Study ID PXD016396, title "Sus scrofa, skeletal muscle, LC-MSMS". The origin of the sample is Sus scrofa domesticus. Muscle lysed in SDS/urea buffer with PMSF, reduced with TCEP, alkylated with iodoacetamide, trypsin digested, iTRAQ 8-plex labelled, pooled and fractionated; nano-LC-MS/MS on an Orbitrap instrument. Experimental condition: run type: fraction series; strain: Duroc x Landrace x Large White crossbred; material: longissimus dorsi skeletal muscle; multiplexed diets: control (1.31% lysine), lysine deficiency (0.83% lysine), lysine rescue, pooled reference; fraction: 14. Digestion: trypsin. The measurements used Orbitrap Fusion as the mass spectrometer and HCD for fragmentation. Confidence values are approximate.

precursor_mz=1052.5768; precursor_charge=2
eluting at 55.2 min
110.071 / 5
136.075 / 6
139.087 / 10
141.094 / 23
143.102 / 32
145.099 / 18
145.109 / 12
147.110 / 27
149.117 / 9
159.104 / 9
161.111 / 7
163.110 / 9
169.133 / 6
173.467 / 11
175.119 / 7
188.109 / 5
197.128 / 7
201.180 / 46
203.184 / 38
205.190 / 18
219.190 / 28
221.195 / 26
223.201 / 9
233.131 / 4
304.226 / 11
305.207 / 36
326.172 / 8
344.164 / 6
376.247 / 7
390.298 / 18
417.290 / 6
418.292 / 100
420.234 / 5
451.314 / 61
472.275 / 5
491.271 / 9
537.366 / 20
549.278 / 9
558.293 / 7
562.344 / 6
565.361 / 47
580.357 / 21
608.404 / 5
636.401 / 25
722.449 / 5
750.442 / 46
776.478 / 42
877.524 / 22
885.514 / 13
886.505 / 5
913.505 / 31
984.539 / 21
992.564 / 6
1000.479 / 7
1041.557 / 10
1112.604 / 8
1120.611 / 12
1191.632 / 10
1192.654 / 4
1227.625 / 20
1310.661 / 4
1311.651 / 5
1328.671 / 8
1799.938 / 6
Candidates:
1) [iTRAQ8plex]-LFANYAGADTPVEK[iTRAQ8plex] (confident, 99%)
Modifications: an iTRAQ 8-plex tag on the N-terminus and an iTRAQ 8-plex tag on K14
Mass error: -3.4 ppm
Measured neutral mass: 2103.139 Da
Peptide ends: one end was not made by the enzyme
Residues the ladder does not order: P11-V12
Fragment annotation:
418.292 b1+
451.314 y1+
565.361 b2+
750.442 b4+
776.478 y4+
913.505 b5+
636.401 b3+
877.524 y5+
984.539 b6+
580.357 y2+
1227.625 b9+
537.366 a2+
390.298 a1+
885.514 a5+
1120.611 y8+
1191.632 y9+
1041.557 b7+
1112.604 b8+
1328.671 b10+
197.128 PV internal
992.564 y6+
136.075 imm Y
169.133 PV-CO internal
562.344 y2-H2O+
722.449 a4+
1311.651 b10-NH3+
608.404 a3+
1310.661 b10-H2O+